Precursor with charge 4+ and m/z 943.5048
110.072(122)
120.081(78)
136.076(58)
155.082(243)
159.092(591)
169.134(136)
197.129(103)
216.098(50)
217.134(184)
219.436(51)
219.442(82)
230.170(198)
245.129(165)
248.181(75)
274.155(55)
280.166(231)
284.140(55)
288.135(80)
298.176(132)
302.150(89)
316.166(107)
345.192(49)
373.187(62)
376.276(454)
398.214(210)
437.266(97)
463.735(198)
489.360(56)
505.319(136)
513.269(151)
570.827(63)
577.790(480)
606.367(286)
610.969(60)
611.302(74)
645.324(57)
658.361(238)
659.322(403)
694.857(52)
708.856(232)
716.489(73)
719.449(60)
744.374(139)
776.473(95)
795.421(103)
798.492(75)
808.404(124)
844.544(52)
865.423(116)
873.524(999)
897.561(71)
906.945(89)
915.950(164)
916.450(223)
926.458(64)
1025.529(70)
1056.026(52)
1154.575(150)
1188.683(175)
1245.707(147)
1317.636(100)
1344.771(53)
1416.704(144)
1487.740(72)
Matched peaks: 376.276 [y1]; 505.319 [y2]; 606.367 [y3]; 719.449 [y4]; 776.473 [y5]; 873.524 [y6]; 437.266 [y6++]; 1188.683 [y9]; 1245.707 [y10]; 1344.771 [y11]; 658.361 [b4]; 795.421 [b5]; 398.214 [b5++]; 926.458 [b6]; 463.735 [b6++]; 1025.529 [b7]; 513.269 [b7++]; 1154.575 [b8]; 577.790 [b8++]; 1317.636 [b9]; 659.322 [b9++]; 1416.704 [b10]; 708.856 [b10++]; 1487.740 [b11]; 744.374 [b11++]; 808.404 [b12++]; 865.423 [b13++]; 915.950 [b14++]; 906.945 [b14-H2O++]; 1056.026 [b17-NH3++]; 155.082 [GP internal]; 169.134 [PV-CO internal]; 197.129 [PV internal]; 216.098 [NT internal]; 217.134 [PF-CO internal]; 245.129 [PF internal]; 280.166 [TPV-H2O internal]; 288.135 [TW internal]; 298.176 [TPV internal]; 302.150 [GPF internal]; 316.166 [PFA internal]; 373.187 [GPFA internal]; 110.072 [imm(H)]; 120.081 [imm(F)]; 136.076 [imm(Y)]; 159.092 [imm(W)]; 230.170 [intact tag]; 916.450 [b14++ isotope]
Best match: (+229.16)-EALDHMVEYVAQNTPVTWLVGPFAPGITEK(+229.16) [high]
Modified residues: a TMT 6/10/11-plex tag on the N-terminus and a TMT 6/10/11-plex tag on K30
Chemical formula: C168[13C]8H270N38[15N]2O49S
Monoisotopic mass: 3769.9795 Da
Share of listed intensity explained: 90%
Species: Homo sapiens

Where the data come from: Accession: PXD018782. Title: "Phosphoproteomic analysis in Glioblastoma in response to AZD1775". Sample source (organism): Homo sapiens. The peptides come from proteins digested with trypsin. Fragmented by HCD.